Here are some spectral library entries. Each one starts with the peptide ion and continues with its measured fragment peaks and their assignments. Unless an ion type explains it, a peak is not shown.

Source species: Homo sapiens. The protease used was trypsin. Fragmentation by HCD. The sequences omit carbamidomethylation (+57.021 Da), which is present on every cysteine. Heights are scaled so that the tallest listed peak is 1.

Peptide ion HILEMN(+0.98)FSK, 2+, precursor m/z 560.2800
110.0719/0.71 [immonium H]
120.0813/0.26 [immonium F]
129.1026/0.30 [y1-H2O]
130.0864/0.16 [y1-NH3]
147.1129/0.19 [y1]
216.1365/0.04 [y2-H2O]
223.1558/1.00 [a2]
234.1452/0.23 [y2]
235.1086/0.04 [internal FS]
243.1348/0.07 [internal LE]
251.1506/0.49 [b2]
346.2239/0.12 [b3-H2O]
364.2310/0.04 [b3]
381.2152/0.42 [y3]
493.2757/0.13 [b4]
496.2412/0.18 [y4]
624.3210/0.05 [b5]
627.2807/0.14 [y5]
739.3447/0.17 [b6]
851.4008/0.05 [y7-H2O]
869.4054/0.49 [y7]
982.4985/0.16 [y8]
Match confidence: almost certain

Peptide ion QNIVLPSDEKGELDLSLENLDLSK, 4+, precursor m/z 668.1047
200.1395/0.06 [internal NI-CO]
201.1234/0.23 [internal LS]
213.1597/0.08 [internal IV]
215.1388/0.07 [internal EL-CO]
225.0981/0.08 [b2-H2O]
226.0822/0.09 [b2-NH3]
228.1342/0.12 [internal NI]
229.1182/0.11 [internal LD]
234.1447/0.22 [y2]
243.1087/0.27 [b2]
243.1338/0.14 [internal EL]
327.2021/0.06 [internal NIV]
338.1823/0.11 [b3-H2O]
339.1661/0.32 [b3-NH3]
343.1610/0.12 [internal NLD]
347.2289/0.19 [y3]
356.1926/0.37 [b3]
437.2510/0.18 [b4-H2O]
438.2341/0.43 [b4-NH3]
455.2616/0.36 [b4]
462.2564/0.29 [y4]
540.3505/0.09 [a5]
550.3350/0.26 [b5-H2O]
551.3155/0.17 [b5-NH3]
568.3448/0.33 [b5]
575.3397/0.19 [y5]
689.3825/0.70 [y6]
760.8827/0.15 [b14-H2O^2]
761.3836/0.16 [b14-H2O^2 13C]
769.8882/0.16 [b14^2]
800.4146/0.18 [y7-H2O]
801.4048/0.15 [y7-NH3]
818.4230/1.00 [y7]
860.9428/0.08 [b16-H2O^2]
931.5040/0.39 [y8]
1018.5424/0.29 [y9]
1051.5259/0.06 [y19^2]
Match confidence: almost certain

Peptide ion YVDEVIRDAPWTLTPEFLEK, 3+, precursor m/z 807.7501
102.0551/0.10 [immonium E]
120.0807/0.34 [immonium F]
129.1020/0.33 [y1-H2O]
130.0860/0.08 [y1-NH3]
136.0754/1.00 [immonium Y]
147.1124/0.21 [y1]
159.0913/0.04 [immonium W]
201.1230/0.17 [internal EV-CO]
227.1022/0.12 [internal PE]
229.1174/0.08 [internal EV]
235.1432/0.77 [a2]
245.0754/0.04 [internal DE]
256.1420/0.05 [internal PW-CO]
258.1435/0.04 [y2-H2O]
263.1382/0.14 [b2]
276.1570/0.04 [y2]
284.1381/0.05 [internal PW]
344.1426/0.04 [internal VDE]
374.1675/0.10 [internal PEF]
378.1646/0.04 [b3]
389.2367/0.08 [y3]
487.2553/0.05 [internal PEFL]
536.3081/0.15 [y4]
616.2946/0.05 [internal PEFLE]
744.3934/0.04 [y6-H2O]
762.4019/0.48 [y6]
863.4511/0.30 [y7]
976.5234/0.13 [y8]
990.4816/0.11 [b8]
1022.5338/0.04 [y17^2]
1061.5219/0.33 [b9]
1071.0345/0.11 [y18-H2O^2]
1077.5693/0.16 [y9]
1080.0520/0.21 [y18^2]
1344.6550/0.04 [b11]
Match confidence: almost certain